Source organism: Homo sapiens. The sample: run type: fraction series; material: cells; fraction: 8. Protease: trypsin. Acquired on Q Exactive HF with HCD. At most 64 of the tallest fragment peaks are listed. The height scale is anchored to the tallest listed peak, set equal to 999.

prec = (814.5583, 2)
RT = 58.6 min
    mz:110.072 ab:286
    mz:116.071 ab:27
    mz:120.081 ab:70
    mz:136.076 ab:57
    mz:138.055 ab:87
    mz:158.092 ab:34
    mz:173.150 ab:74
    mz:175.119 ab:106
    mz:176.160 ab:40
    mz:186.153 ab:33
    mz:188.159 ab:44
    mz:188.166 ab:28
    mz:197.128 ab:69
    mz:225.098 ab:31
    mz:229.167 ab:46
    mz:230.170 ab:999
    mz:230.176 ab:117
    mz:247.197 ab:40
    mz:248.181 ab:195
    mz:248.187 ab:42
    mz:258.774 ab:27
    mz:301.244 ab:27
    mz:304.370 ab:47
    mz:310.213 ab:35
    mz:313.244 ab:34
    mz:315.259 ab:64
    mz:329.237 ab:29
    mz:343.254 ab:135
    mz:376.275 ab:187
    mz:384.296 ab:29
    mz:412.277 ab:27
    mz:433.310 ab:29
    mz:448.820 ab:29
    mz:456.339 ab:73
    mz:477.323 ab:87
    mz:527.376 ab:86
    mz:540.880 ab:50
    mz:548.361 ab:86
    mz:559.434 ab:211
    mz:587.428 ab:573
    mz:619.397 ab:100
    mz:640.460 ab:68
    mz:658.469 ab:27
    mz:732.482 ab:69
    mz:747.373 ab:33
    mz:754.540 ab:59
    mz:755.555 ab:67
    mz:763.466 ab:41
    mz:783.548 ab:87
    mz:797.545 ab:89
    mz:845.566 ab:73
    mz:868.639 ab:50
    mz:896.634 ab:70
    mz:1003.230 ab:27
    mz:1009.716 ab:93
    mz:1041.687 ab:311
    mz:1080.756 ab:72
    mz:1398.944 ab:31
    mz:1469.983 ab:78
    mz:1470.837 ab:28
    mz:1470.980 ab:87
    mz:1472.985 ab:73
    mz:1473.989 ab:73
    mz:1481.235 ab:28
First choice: [+229.1629]-K[+229.1629]PVIIAATK[+229.1629]
Estimated probability: 99%
Modified residues: a TMT 6/10/11-plex tag on the N-terminus, a TMT 6/10/11-plex tag on K1 and a TMT 6/10/11-plex tag on K9
Calculated mass: 1627.1005 Da
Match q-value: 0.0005
Source protein: Rho GTPase-activating protein 5 (ARHGAP5, Q13017)
Location: 192-200
Observed mass: 1627.102 Da
Order not shown by the fragments: P2-V3
Matched peaks: 230.17 = tag ion, 310.21 = internal-PVI, 376.28 = y1, 448.82 = b4^2, 477.32 = y2, 540.88 = b6^2, 548.36 = y3, 559.43 = a1, 587.43 = b1, 619.40 = y4, 732.48 = y5, 755.56 = a3, 783.55 = b3, 845.57 = y6, 868.64 = a4, 896.63 = b4, 1009.72 = b5, 1041.69 = y8, 1080.76 = b6